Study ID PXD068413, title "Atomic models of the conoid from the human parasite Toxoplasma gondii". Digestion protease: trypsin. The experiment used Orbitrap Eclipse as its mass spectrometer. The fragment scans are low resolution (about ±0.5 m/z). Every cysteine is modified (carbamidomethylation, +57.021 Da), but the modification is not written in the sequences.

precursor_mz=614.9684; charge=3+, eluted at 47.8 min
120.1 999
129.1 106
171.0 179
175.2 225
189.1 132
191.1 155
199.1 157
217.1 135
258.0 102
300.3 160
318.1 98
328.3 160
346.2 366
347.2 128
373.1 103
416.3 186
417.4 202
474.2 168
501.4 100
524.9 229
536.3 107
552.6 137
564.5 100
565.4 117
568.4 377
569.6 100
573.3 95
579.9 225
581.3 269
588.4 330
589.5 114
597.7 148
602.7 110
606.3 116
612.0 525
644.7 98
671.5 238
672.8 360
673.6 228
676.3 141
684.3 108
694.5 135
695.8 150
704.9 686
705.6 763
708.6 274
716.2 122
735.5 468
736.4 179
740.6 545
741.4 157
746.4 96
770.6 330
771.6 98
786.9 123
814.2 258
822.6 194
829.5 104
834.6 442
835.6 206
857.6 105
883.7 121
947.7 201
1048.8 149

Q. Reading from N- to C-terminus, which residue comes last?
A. Arginine, symbol R.

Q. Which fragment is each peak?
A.
ion	m/z
y1 +R	175.2
y3 +IK	416.3
y5 +GD	588.4
y6 +M(+15.99)	735.5
y7 +V	834.6
y8 +L	947.7
y9++ +T	524.9
y10++ +S	568.4
y11++ +S	612.0
y13++ +GE	704.9
y14++ +A	740.6
y15++ +F	814.2
y16++ +S	857.6
b3-H2O	346.2
a2	189.1
b5-H2O or y8++	474.2
immonium F	120.1
y5 isotope	589.5
y6 isotope	736.4
y7 isotope	835.6

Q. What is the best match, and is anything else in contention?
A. ESFAGESSTLVM(+15.99)GDIKR
Match probability: 99%

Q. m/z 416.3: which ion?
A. mz=416.3; ion=y3; description=the last 3 residues (IKR), charge 1+